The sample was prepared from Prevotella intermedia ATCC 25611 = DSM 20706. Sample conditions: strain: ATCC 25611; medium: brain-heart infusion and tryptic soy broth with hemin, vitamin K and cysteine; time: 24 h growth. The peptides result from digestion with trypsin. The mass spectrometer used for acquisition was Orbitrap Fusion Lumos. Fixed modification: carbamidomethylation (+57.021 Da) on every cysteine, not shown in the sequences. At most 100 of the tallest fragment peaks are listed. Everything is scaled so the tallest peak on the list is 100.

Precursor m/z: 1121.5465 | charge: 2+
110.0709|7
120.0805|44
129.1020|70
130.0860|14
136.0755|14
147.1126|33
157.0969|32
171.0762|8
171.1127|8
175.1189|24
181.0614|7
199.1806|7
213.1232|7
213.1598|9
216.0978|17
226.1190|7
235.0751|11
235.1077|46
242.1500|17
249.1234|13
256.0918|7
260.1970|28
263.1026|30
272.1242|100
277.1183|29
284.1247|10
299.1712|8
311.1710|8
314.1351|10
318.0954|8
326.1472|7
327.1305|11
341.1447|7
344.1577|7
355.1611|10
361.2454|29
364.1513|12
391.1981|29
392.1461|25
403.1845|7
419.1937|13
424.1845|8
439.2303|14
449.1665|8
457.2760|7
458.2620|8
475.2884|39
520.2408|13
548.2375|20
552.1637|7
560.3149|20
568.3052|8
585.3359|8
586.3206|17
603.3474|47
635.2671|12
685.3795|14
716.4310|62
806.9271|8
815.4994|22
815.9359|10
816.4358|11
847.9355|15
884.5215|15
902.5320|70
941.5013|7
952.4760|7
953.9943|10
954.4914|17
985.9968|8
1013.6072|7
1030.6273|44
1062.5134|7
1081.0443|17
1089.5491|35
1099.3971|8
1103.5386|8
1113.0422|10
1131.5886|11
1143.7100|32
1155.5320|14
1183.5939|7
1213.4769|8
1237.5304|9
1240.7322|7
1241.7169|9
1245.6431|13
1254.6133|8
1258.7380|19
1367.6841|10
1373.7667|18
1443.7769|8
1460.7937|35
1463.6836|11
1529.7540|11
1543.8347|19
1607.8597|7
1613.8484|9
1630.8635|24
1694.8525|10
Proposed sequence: GVDFESM(ox)SDDLKSVLQNTLK
Match probability: 99%
PTMs: oxidation on M7 | Formula: C95H156N24O36S | Calculated monoisotopic mass: 2241.0835 Da | Taxon: Prevotella intermedia | Residues the ladder does not order: G1-V2
Explained peaks: 120.0805 is immonium F, 129.1020 is a2, 130.0860 is y1-17, 147.1126 is y1, 157.0969 is b2, 213.1598 is VL internal, 216.0978 is NT internal, 235.0751 is SM(ox) internal, 235.1077 is DF-28 internal, 242.1500 is LQ internal, 249.1234 is FE-28 internal, 260.1970 is y2, 263.1026 is DF internal, 272.1242 is b3, 277.1183 is FE internal, 318.0954 is SDD internal, 326.1472 is QNT-18 internal, 344.1577 is QNT internal, 361.2454 is y3, 364.1513 is FES internal, 391.1981 is a4, 392.1461 is DFE internal, 419.1937 is b4, 457.2760 is y4-18, 458.2620 is y4-17, 475.2884 is y4, 520.2408 is a5, 548.2375 is b5, 585.3359 is y5-18, 586.3206 is y5-17, 603.3474 is y5, 635.2671 is b6, 716.4310 is y6, 815.4994 is y7, 815.9359 is y15-64(2+), 816.4358 is y15-64(2+) iso1, 847.9355 is y15(2+), 884.5215 is y8-18, 902.5320 is y8, 953.9943 is y17-64(2+), 954.4914 is y17-64(2+) iso1, 985.9968 is y17(2+), 1013.6072 is y9-17, 1030.6273 is y9, 1089.5491 is precursor-64(2+), 1099.3971 is b10, 1113.0422 is precursor-17(2+), 1143.7100 is y10, 1240.7322 is y11-18, 1241.7169 is y11-17, 1258.7380 is y11, 1373.7667 is y12, 1443.7769 is y13-17, 1460.7937 is y13, 1543.8347 is y14-64, 1630.8635 is y15-64, 1694.8525 is y15